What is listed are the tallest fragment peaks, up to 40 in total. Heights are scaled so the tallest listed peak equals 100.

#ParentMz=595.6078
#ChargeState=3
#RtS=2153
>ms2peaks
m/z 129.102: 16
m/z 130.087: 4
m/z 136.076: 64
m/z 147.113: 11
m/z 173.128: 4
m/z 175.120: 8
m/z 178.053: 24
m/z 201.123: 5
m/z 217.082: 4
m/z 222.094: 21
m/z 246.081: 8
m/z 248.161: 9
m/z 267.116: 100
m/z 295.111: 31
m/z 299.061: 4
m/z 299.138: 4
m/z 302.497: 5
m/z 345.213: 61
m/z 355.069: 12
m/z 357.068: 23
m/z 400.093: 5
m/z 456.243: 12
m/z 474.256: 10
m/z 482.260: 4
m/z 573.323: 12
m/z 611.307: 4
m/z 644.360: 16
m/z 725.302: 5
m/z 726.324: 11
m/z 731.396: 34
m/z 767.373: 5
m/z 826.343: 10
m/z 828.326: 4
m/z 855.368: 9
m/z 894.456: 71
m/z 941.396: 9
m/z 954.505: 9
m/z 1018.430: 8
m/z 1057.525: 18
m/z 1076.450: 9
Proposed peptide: KVM[Oxidation]YTQYEDESFTK (99%)
PTMs: oxidation on M3; Share of listed intensity explained: 21%; Bonds covered: 7 of 13; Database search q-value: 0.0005; From protein: Coagulation factor V (F5, P12259); Position in protein: 393-406; Species: Homo sapiens; Order taken from the database: K1-Q6, S11-F12
Peak assignments: 147.113 [y1], 248.161 [y2], 482.260 [y4], 611.307 [y5], 726.324 [y6], 855.368 [y7], 1018.430 [y8], 767.373 [b6], 129.102 [y1-H2O], 130.087 [y1-NH3], 136.076 [imm Y]
Probably mixed in: MYYSAVEPTK/2 at m/z 594.78, with 295.111 [b2], 345.213 [y3], 474.256 [y4], 573.323 [y5], 644.360 [y6], 731.396 [y7], 894.456 [y8]

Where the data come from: Organism: Homo sapiens. The sample: material: depleted plasma; treatment: adalimumab; clinical group: axial spondyloarthritis, responder. Peptides were produced with trypsin as the protease. The instrument was Q Exactive HF.